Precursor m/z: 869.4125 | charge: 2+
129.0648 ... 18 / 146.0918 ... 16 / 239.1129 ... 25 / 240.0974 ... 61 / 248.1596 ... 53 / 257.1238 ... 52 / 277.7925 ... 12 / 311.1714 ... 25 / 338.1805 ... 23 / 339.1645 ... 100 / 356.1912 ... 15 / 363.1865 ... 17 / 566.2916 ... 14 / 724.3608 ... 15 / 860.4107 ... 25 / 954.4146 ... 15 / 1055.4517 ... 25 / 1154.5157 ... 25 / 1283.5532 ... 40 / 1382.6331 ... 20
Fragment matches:
mz,ion
239.1129,b2-H2O
240.0974,b2-NH3
248.1596,y2
257.1238,b2
338.1805,b3-H2O
339.1645,b3-NH3
356.1912,b3
363.1865,y3
566.2916,b5-H2O
860.4107,precursor-H2O++
954.4146,y8
1055.4517,y9
1154.5157,y10
1283.5532,y11
1382.6331,y12
Shortlist:
1. QQVVEVTDDFDVDTK (firm, 99%)
Formula: C74H116N18O30; Theoretical neutral mass: 1736.8105 Da; Precursor error: -0.0 ppm; Bond coverage: 8 of 14; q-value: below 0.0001; Source protein: EF-hand domain-containing protein (CHLRE_03g197500v5, A0A2K3DYQ5); Observed mass: 1736.810 Da

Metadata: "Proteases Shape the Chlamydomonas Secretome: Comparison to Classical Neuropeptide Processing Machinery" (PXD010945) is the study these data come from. The biological source of the sample is Chlamydomonas reinhardtii. The sample: material: soluble secretome of mating gametes; extract: SDS-PAGE gel slice, tryptic digest. For digestion, trypsin was used. The instrument used was Orbitrap Fusion.